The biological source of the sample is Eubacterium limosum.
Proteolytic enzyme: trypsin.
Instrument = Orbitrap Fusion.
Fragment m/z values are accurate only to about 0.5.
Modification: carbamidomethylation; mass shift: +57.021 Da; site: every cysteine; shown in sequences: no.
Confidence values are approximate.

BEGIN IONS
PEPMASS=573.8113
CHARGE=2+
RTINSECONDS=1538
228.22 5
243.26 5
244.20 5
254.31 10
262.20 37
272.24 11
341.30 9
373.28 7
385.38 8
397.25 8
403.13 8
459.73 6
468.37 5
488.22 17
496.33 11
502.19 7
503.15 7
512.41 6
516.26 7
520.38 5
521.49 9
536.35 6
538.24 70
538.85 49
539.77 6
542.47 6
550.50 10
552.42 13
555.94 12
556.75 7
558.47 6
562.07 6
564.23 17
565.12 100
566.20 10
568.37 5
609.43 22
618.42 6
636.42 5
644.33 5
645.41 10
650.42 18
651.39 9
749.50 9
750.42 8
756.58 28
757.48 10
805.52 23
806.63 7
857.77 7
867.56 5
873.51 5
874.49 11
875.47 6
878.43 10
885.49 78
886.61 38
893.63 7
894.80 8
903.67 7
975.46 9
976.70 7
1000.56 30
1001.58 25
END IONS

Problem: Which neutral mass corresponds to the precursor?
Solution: It is 1145.608 Da, since (m/z − 1.00728) × 2 gives that value.

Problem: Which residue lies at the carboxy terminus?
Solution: Lysine [K].

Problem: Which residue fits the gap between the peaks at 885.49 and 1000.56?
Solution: They sit 115.07 apart, and that matches aspartate (D) (residue mass 115.03).

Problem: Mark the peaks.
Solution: 254.31: b2 | 262.20: y2 | 373.28: y3-H2O | 468.37: a4 | 496.33: b4 | 520.38: y4-H2O | 538.24: y4 | 565.12: precursor-H2O^2 | 609.43: b5 | 651.39: y5 | 756.58: b6 | 757.48: b6 13C | 867.56: b7-H2O | 885.49: b7 | 886.61: b7 13C | 893.63: y7 | 1000.56: b8 | 1001.58: b8 13C

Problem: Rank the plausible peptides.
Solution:
- RPELIFEDK [confident]

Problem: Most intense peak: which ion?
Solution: That peak, m/z 565.12, is precursor-H2O^2: the whole peptide after loss of water.

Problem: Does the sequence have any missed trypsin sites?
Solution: Zero missed sites.